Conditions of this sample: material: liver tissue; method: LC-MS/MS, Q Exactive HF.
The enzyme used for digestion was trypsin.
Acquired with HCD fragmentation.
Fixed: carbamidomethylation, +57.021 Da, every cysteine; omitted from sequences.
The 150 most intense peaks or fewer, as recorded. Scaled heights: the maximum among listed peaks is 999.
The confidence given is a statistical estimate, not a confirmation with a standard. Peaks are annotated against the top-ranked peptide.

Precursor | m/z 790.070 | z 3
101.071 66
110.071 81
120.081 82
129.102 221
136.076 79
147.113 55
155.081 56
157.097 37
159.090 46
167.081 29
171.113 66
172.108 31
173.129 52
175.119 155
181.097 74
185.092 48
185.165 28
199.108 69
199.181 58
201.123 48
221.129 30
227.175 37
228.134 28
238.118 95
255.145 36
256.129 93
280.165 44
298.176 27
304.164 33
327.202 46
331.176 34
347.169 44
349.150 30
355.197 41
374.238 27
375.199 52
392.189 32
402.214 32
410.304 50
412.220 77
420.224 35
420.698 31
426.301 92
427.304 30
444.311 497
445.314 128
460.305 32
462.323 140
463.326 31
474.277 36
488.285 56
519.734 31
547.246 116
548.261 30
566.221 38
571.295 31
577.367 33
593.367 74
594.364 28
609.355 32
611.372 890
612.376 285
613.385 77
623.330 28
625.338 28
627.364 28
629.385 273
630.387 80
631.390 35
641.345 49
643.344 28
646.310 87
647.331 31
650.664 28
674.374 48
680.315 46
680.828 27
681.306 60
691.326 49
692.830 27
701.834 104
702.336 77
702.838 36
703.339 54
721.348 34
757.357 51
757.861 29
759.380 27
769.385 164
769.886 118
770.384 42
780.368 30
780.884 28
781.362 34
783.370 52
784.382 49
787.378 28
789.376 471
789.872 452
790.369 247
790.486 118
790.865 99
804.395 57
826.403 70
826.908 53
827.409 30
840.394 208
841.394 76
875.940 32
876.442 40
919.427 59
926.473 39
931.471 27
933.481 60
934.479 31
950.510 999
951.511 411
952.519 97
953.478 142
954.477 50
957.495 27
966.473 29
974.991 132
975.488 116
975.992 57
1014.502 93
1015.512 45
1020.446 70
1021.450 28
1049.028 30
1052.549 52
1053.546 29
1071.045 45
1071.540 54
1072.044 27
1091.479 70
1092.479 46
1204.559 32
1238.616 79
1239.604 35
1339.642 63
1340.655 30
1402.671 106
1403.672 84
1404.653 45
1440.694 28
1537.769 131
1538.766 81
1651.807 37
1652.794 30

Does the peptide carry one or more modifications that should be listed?
Yes, the peptide has carbamylation on the N-terminus.

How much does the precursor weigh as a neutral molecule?
In daltons, 2367.188, from (m/z − 1.00728) × 3.

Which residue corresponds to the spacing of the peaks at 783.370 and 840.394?
The gap equals 57.024 and corresponds to glycine (G), which has a residue mass of 57.021.

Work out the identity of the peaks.
175.12 = y1 +R, 347.17 = y3 +GD, 547.25 = y5 +AE, 646.31 = y6 +V, 783.37 = y7 +H, 392.19 = y7++, 840.39 = y8 +G, 420.70 = y8++, 953.48 = y9 +I, 1052.55 = y10 +V, 1238.62 = y12 +GE, 1339.64 = y13 +T, 1440.69 = y14 +T, 1537.77 = y15 +P, 769.39 = y15++, 1651.81 = y16 +N, 826.40 = y16++, 875.94 = y17++ +V, 926.47 = y18++ +T, 974.99 = y19++ +P, 172.11 = b1 +(+43.01)-K, 420.22 = b3 +TF, 966.47 = y19-NH3++, 255.15 = b2-H2O, 256.13 = b2-NH3, 402.21 = b3-H2O, 280.17 = int(PTV-H2O), 298.18 = int(PTV), 412.22 = int(PTVN), 110.07 = imm H, 120.08 = imm F, 769.89 = y15++ 13C, 770.38 = y15++ 13C2, 826.91 = y16++ 13C, 827.41 = y16++ 13C2, 841.39 = y8 13C, 876.44 = y17++ 13C, 954.48 = y9 13C, 975.49 = y19++ 13C, 975.99 = y19++ 13C2, 1053.55 = y10 13C, 1340.66 = y13 13C, 1538.77 = y15 13C

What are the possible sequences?
(+43.01)-KTFPTVNPTTGEVIGHVAEGDR [98%]

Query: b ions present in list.
b1 and b3.